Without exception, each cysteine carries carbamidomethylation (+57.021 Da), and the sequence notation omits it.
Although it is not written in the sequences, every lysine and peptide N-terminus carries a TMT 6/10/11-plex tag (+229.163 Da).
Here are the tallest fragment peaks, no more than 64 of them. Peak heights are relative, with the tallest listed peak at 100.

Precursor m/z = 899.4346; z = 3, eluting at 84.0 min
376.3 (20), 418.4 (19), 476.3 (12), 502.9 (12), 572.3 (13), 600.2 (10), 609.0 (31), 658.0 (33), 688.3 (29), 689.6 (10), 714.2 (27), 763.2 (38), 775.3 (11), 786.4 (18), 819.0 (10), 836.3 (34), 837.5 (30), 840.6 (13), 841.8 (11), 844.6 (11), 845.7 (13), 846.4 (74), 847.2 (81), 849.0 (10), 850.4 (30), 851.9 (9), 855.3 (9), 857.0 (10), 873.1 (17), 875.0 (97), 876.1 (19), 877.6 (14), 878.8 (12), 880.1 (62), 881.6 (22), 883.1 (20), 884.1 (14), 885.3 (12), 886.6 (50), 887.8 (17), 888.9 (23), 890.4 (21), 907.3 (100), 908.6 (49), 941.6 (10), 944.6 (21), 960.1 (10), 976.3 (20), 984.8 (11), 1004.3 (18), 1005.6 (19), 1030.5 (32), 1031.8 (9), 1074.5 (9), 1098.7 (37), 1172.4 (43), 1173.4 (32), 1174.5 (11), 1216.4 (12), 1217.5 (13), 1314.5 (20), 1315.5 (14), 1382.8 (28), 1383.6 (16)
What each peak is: y6 = 786.4; y11 = 1217.5; y12 +P = 1314.5; y12²⁺ = 658.0; y14²⁺ +PL = 763.2; y16²⁺ +PA = 847.2; b5 = 836.3; b6 +A = 907.3; b9 +PPA = 1172.4; b11 +PL = 1382.8; y6-H3PO4 = 688.3; y7-H3PO4 = 775.3; y7-H2O = 855.3; y12-H3PO4 = 1216.4; b6-NH3 = 890.4; y11²⁺ or y12-H3PO4²⁺ = 609.0; y13²⁺ or y14-H3PO4²⁺ = 714.2; y8-H3PO4 or y17-H3PO4²⁺ = 846.4; b9 isotope = 1173.4; y12 isotope = 1315.5; b11 isotope = 1383.6
Rank 1: DFTNEAPPAPLPDASASPLS[Phospho]PHR [90%]; DFTNEAPPAPLPDASAS[Phospho]PLSPHR [5%]
Too few site-determining ions to place the modification firmly.
PTMs: phosphorylation on S20
Monoisotopic mass: 2695.2846 Da
Species: Homo sapiens
Order not shown by the fragments: D1-E5, P8-A9, P10-L11, D13-S17, P18-R23

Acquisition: Sample from Homo sapiens. Conditions of this sample: strain: HEK293T; material: cells; extract: phosphopeptide enrichment (Fe-NTA); fraction: 5. Proteolysis was carried out with trypsin. Precursors were fragmented using CID; instrument: Orbitrap Fusion Lumos. Fragments were measured at unit resolution, so match them within 0.5 m/z.